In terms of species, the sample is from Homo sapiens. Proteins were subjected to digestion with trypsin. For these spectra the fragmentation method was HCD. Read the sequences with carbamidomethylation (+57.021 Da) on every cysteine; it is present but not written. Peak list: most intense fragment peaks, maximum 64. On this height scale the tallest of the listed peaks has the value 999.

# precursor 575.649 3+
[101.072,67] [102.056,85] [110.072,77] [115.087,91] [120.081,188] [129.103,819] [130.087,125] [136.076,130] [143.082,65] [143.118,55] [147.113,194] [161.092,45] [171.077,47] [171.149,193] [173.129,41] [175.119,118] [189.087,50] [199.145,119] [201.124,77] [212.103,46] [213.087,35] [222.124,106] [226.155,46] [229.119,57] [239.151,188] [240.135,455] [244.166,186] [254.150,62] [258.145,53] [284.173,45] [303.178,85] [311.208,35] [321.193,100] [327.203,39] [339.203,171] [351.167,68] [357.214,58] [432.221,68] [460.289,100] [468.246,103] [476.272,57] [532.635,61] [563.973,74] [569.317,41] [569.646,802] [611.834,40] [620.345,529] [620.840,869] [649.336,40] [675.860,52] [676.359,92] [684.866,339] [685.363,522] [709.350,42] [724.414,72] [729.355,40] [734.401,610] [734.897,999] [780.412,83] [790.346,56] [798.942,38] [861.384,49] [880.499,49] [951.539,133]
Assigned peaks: 175.119 is y1; 303.178 is y3; 432.221 is y4; 620.345 is y11++; 684.866 is y12++; 734.401 is y13++; 532.635 is y14+++; 258.145 is b2; 357.214 is b3; 611.834 is y11-NH3++; 675.860 is y12-H2O++; 676.359 is y12-NH3++; 240.135 is b2-H2O; 339.203 is b3-H2O; 468.246 is b4-H2O; 102.056 is a1; 569.646 is precursor-H2O+++; 101.072 is immonium Q; 685.363 is y12++ iso1; 734.897 is y13++ iso1
Sequence: Q(deam)KVEPLRAELQEGAR
Chance of being right: 85%
Next best: QKVEPLRAELQ(deam)EGAR 5%
These differ only in where the modification sits.
Modified residues: deamidation on Q1
Molecular formula: C73H125N23O25
Matched intensity: 51%